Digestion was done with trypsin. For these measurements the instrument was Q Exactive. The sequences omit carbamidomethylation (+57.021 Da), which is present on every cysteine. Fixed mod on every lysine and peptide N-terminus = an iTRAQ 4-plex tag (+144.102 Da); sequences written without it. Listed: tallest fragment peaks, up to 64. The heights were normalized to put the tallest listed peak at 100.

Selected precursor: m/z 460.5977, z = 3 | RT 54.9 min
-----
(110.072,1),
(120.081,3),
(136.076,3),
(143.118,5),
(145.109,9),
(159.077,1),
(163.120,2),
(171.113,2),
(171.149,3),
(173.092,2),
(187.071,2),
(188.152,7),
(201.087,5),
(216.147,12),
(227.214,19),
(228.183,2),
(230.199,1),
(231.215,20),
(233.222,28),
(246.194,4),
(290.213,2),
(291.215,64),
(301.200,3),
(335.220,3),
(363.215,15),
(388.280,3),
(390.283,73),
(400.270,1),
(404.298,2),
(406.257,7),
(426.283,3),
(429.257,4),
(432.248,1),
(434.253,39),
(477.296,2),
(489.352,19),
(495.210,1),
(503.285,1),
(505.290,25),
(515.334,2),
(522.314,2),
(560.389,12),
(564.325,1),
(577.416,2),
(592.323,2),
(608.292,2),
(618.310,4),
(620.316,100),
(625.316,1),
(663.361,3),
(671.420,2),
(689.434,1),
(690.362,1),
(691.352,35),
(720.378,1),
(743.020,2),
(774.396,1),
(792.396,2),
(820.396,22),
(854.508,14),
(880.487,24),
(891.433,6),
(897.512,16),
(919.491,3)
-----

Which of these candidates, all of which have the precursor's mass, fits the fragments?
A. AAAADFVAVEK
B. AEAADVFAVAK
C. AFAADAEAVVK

C

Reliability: 99%
Fragment ions:
- 120.081: Imm-F
- 143.118: int AV-28
- 145.109: tag ion
- 159.077: int AD-28
- 171.113: int AV
- 173.092: int AE-28
- 187.071: int AD
- 188.152: a1
- 201.087: int AE
- 216.147: b1
- 291.215: y1
- 335.220: a2
- 363.215: b2
- 390.283: y2
- 406.257: a3
- 434.253: b3
- 477.296: a4
- 489.352: y3
- 505.290: b4
- 560.389: y4
- 592.323: a5
- 620.316: b5
- 663.361: a6
- 671.420: y5-18
- 689.434: y5
- 691.352: b6
- 792.396: a7
- 820.396: b7
- 891.433: b8